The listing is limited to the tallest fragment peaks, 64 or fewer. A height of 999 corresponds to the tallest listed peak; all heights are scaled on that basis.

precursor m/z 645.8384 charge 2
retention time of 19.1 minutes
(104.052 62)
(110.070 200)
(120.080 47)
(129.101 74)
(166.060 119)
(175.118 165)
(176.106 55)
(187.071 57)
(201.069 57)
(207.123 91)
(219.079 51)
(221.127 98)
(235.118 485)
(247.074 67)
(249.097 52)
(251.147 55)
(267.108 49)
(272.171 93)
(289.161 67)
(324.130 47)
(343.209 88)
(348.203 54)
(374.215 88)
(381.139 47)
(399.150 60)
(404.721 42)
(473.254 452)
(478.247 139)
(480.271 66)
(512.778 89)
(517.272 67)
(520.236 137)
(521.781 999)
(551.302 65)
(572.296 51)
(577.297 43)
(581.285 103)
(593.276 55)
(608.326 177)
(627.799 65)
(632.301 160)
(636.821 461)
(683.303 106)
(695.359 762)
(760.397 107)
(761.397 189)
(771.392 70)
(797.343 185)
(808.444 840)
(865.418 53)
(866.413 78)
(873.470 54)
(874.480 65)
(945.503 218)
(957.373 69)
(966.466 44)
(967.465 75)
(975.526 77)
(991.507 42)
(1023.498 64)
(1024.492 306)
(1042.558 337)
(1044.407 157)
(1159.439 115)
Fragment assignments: 110.070 immonium H, 120.080 immonium F, 175.118 y_1, 207.123 int(PH-CO), 221.127 a_2, 235.118 int(PH), 272.171 y_2, 343.209 y_3, 348.203 int(PHL), 404.721 y_8 2+, 473.254 y_9 2+, 480.271 y_4, 512.778 y_10-H2O 2+, 521.781 y_10 2+, 551.302 y_5, 572.296 y_11 2+, 608.326 y_6, 695.359 y_7, 808.444 y_8, 945.503 y_9, 1042.558 y_10
Best hit: FTPHLSGAHAPR
Confidence: 0.99
Runners-up: none in contention
Mods: none
Chemical formula: C58H87N19O15
Calculated monoisotopic mass: 1289.6629 Da
Bond coverage: 11 of 11
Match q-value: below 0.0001
Protein: Uncharacterized protein (TGME49_239400, A0A125YXW8)
Organism: Toxoplasma gondii
Precursor neutral mass: 1289.662 Da

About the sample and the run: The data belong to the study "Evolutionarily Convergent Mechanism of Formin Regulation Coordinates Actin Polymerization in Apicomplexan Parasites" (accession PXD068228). Sample from Toxoplasma gondii ME49. Experimental condition: strain: ME49; extract: in-gel tryptic digest. Protein cleavage by trypsin. Tandem mass spectra were obtained on Orbitrap Eclipse.